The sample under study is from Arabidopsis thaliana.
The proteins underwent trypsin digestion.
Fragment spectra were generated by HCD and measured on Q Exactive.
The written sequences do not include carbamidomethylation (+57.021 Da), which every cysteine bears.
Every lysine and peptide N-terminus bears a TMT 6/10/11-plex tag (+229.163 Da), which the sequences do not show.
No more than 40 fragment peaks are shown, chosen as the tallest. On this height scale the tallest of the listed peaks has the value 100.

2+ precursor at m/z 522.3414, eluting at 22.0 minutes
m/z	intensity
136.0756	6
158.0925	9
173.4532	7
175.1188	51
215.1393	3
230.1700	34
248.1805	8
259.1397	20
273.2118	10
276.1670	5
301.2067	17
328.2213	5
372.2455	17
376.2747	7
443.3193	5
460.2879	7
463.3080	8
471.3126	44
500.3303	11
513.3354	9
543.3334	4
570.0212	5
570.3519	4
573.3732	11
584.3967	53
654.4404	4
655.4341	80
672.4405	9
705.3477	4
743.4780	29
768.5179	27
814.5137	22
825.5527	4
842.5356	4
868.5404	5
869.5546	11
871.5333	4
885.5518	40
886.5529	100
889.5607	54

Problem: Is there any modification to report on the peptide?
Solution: None to report.

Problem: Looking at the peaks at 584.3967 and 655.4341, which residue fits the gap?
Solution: A residue mass of 71.0371, that of alanine (A), matches the observed gap of 71.0374.

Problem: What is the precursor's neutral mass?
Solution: The value is 1042.668 Da, the product of (m/z − 1.00728) and 2.

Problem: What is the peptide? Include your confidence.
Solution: AAVIALTR
Confidence: 99%

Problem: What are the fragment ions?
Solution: y1-NH3 at 158.0925, y1 at 175.1188, internal LT at 215.1393, tag ion at 230.1700, y2-NH3 at 259.1397, a1 at 273.2118, y2 at 276.1670, b1 at 301.2067, b2 at 372.2455, a3 at 443.3193, y4 at 460.2879, b3 at 471.3126, prec-H2O++ at 513.3354, y5 at 573.3732, b4 at 584.3967, b5 at 655.4341, y6 at 672.4405, y7 at 743.4780, b6 at 768.5179

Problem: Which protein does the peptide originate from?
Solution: T1N6.22 protein (T1N6.22, Q9LQ75), residues 255 to 262; it is shared, with other genes numbering 3.